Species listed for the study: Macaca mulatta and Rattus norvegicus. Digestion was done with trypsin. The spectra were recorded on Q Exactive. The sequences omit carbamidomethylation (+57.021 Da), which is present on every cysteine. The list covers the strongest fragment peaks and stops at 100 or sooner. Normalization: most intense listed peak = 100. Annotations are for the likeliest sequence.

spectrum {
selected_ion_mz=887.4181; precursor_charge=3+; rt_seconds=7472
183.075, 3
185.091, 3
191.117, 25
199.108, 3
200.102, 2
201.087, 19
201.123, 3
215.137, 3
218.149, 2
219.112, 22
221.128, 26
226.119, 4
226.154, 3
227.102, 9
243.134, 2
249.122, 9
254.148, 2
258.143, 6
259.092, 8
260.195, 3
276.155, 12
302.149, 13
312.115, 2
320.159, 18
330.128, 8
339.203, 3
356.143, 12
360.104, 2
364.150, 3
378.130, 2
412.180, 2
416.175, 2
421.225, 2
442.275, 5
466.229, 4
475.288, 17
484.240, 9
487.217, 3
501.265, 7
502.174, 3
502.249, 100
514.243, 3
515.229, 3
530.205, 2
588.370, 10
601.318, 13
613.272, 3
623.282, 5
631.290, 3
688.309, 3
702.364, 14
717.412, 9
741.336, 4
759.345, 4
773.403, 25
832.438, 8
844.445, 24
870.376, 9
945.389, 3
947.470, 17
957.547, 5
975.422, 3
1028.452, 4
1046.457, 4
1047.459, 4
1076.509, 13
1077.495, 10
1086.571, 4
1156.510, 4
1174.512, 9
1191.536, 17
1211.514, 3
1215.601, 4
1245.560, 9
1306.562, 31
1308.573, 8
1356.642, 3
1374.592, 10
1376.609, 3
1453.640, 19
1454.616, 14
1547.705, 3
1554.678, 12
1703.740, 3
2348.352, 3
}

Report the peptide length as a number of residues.
Its length is 26 residues.

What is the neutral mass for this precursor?
2659.232 Da, obtained as 3 × (m/z − 1.00728).

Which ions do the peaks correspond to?
276.155 = y2+, 601.318 = y5+, 702.364 = y6+, 773.403 = y7+, 844.445 = y8+, 1086.571 = y10+, 1215.601 = y11+, 502.249 = b5+, 631.290 = b6+, 688.309 = b7+, 759.345 = b8+, 975.422 = b10+, 1046.457 = b11+, 1174.512 = b12+, 1245.560 = b13+, 1374.592 = b14+, 1703.740 = b17+, 258.143 = y2-H2O+, 254.148 = b3-H2O+, 484.240 = b5-H2O+, 613.272 = b6-H2O+, 741.336 = b8-H2O+, 870.376 = b9-H2O+, 1028.452 = b11-H2O+, 1156.510 = b12-H2O+, 312.115 = internal-EAE-H2O, 330.128 = internal-EAE, 356.143 = internal-PQ[+0.9840]E, 416.175 = internal-ESAQ, 1047.459 = b11+ isotope

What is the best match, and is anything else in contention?
IGTETEGAESAQAEAEELAATVPQ[+0.9840]EK (very strong)